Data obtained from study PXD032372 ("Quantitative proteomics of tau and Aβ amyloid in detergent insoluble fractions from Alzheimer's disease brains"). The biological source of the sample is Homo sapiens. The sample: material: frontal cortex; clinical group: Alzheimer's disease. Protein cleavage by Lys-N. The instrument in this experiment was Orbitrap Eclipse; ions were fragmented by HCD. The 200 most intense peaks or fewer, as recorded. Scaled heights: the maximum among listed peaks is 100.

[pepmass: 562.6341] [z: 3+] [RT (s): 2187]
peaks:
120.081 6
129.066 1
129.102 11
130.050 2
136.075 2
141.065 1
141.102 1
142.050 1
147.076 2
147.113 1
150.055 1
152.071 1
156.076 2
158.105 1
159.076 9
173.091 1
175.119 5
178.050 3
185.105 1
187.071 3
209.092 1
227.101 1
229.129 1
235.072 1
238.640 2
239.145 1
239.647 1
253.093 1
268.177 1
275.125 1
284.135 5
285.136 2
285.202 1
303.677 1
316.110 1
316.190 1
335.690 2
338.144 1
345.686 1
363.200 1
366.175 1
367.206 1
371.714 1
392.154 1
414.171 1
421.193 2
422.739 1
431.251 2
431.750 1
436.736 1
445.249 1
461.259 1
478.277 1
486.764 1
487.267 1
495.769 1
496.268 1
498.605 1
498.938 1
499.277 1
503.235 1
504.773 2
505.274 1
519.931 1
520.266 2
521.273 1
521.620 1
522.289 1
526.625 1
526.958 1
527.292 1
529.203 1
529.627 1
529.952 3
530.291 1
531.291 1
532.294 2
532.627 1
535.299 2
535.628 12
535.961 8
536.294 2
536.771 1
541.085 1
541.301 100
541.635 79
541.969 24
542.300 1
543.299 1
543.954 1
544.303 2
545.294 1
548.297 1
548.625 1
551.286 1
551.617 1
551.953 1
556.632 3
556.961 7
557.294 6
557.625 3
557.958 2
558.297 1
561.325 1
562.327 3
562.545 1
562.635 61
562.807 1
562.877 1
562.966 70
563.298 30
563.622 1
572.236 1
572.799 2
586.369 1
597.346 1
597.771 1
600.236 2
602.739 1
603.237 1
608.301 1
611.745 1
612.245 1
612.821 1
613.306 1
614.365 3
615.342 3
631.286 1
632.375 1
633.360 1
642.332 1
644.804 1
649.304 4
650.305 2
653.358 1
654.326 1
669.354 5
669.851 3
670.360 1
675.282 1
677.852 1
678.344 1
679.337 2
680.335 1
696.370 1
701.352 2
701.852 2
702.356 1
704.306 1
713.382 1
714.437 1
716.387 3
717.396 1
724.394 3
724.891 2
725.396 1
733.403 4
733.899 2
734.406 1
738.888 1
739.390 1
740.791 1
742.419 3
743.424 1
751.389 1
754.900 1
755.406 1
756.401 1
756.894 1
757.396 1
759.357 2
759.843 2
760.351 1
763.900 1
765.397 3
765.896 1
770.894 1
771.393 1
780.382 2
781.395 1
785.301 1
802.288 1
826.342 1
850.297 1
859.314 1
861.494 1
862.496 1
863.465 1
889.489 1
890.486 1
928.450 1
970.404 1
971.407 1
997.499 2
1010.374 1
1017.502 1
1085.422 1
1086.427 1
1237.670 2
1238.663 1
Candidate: KRISEQFTAM[+15.9949]FRR 90%
Modified residues: oxidation on M10
Chemical formula: C73H120N24O20S
Calculated monoisotopic mass: 1684.8831 Da
Mass error: -1.6 ppm
Backbone bonds with an ion: 9 of 12
Order not shown by the fragments: K1-R2, S4-E5, A9-M10
Peak labels: 175.119 = y1+, 239.647 = y3++, 696.370 = y5+, 536.771 = y8++, 644.804 = y10++, 701.352 = y11++, 285.202 = b2+, 614.365 = b5+, 742.419 = b6+, 371.714 = b6++, 889.489 = b7+, 445.249 = b7++, 495.769 = b8++, 678.344 = b11++, 756.401 = b12++, 461.259 = y3-NH3+, 561.325 = y4-CH4SO+, 608.301 = y4-NH3+, 679.337 = y5-NH3+, 780.382 = y6-NH3+, 504.773 = y8-CH4SO++, 669.354 = y11-CH4SO++, 770.894 = y12-NH3++, 268.177 = b2-NH3+, 363.200 = b6-NH3++, 436.736 = b7-NH3++, 486.764 = b8-H2O++, 522.289 = b9-H2O++, 586.369 = a5+, 861.494 = a7+, 541.301 = parent-CH4SO+++, 556.632 = parent-H2O+++, 556.961 = parent-NH3+++, 562.635 = parent+++, 120.081 = immonium F, 487.267 = b8-H2O++ 13C, 496.268 = b8++ 13C, 505.274 = y8-CH4SO++ 13C, 541.635 = parent-CH4SO+++ 13C, 541.969 = parent-CH4SO+++ 13C2, 542.300 = parent-CH4SO+++ 13C3, 557.294 = parent-NH3+++ 13C, 557.625 = parent-NH3+++ 13C2, 557.958 = parent-NH3+++ 13C3, 562.966 = parent+++ 13C, 563.298 = parent+++ 13C2, 669.851 = y11-CH4SO++ 13C, 680.335 = y5-NH3+ 13C, 701.852 = y11++ 13C, 702.356 = y11++ 13C2, 743.424 = b6+ 13C, 771.393 = y12-NH3++ 13C, 862.496 = a7+ 13C, 890.486 = b7+ 13C